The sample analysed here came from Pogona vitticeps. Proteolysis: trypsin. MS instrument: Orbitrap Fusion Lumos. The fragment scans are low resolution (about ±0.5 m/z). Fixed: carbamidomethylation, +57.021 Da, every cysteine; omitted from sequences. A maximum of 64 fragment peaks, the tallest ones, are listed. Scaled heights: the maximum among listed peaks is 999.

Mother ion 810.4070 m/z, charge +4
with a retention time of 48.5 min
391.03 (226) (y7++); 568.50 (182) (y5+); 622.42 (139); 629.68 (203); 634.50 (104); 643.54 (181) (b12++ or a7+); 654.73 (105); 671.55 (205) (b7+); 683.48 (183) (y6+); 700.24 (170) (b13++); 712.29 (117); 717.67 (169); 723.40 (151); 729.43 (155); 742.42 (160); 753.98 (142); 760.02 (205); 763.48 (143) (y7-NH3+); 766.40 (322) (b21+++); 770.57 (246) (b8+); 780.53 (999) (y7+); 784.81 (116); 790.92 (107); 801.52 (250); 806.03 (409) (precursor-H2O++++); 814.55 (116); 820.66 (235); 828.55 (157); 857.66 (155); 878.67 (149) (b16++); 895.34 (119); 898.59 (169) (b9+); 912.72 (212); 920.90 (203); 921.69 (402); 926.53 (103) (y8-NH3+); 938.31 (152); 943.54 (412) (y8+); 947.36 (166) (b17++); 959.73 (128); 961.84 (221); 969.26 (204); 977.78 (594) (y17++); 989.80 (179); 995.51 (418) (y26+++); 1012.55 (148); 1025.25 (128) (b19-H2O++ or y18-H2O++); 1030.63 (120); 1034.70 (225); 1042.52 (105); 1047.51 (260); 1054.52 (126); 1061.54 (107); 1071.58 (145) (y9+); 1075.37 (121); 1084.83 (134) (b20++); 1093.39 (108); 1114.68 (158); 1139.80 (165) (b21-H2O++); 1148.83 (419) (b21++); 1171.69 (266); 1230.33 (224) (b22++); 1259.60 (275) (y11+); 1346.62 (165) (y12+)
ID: VGVTAKDVKNCIIWGNHSSTQYPDVNHAK
Confidence: secure, 99%
Modifications: only the fixed ones | Elemental formula: C141H220N42O44S | Precursor mass error: -0.0 ppm | Bonds covered: 14 of 28 | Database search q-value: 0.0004 | Protein match: Malate dehydrogenase (MDH1, A0A6J0UFW8) | Protein's organism: Pogona vitticeps | Order not fixed by the main ion series: V1-V3, T4-D7, N10-I12, W14-N16, S19-T20, V25-K29